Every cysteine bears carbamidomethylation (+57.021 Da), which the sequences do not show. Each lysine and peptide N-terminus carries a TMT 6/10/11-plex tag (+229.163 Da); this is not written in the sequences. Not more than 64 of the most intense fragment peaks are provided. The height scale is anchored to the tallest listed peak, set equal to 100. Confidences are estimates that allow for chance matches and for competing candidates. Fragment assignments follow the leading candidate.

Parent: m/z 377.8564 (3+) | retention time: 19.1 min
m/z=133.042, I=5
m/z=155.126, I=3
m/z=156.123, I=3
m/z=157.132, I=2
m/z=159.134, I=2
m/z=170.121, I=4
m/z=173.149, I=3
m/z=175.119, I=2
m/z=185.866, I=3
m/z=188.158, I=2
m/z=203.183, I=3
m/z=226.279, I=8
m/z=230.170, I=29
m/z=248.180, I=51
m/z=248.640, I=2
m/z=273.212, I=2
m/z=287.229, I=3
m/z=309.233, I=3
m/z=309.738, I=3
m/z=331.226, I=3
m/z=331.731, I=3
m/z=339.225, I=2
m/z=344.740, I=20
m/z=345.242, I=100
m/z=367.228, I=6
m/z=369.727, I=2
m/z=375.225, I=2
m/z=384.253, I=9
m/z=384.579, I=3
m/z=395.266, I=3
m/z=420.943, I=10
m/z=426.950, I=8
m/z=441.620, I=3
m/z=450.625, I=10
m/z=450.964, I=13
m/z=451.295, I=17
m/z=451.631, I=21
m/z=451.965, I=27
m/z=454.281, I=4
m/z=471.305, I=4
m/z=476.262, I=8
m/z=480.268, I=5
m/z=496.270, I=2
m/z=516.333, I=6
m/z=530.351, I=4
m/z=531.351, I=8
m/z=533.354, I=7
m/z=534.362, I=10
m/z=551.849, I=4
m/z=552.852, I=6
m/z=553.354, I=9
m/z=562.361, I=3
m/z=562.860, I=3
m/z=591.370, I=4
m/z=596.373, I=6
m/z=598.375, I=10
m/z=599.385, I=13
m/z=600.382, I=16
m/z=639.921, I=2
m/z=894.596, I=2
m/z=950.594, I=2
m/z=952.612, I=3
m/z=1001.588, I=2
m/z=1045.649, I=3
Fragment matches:
175.119 y1 +R
476.262 y4 +PFG
367.228 b1 +H
496.270 b2 +E
248.640 b2++
133.042 imm C(cam)
230.170 tag ion
Top candidate: HECPFGR
How sure: moderate

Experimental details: Taxonomy: Homo sapiens. Digestion enzyme: trypsin. Setup: Orbitrap Fusion, HCD.